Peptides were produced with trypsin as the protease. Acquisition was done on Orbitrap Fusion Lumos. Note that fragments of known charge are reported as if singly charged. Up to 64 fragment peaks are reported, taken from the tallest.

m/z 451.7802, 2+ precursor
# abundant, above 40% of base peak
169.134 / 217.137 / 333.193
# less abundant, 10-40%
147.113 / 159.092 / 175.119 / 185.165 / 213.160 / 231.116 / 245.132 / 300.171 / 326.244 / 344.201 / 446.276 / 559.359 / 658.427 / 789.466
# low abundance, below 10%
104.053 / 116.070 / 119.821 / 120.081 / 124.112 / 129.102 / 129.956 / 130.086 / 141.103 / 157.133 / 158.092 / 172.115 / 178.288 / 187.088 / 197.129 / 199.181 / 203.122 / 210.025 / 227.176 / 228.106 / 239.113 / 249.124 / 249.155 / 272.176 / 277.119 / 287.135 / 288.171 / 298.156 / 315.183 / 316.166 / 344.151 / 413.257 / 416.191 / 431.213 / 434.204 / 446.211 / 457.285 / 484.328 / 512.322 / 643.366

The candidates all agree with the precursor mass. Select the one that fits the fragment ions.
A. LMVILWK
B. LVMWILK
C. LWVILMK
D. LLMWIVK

A: LMVILWK. Matched fragment ions of the b and y series: 9 for A, 6 for B, 4 for C and 3 for D.

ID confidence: confident
Fragment matches: Imm-M (104.053), y1-H2O+ (129.102), y1-NH3+ (130.086), y1+ (147.113), Imm-W (159.092), int VI-CO (185.165), int IL-CO (199.181), int MV-CO (203.122), int VI (213.160), a2+ (217.137), int IL (227.176), int MV (231.116), b2+ (245.132), int LW-CO (272.176), int LW (300.171), y2-H2O+ (315.183), y2-NH3+ (316.166), int VIL (326.244), y2+ (333.193), b3+ (344.201), int ILW (413.257), y3+ (446.276), b4+ (457.285), int VILW (512.322), y4+ (559.359), y5+ (658.427), y6+ (789.466)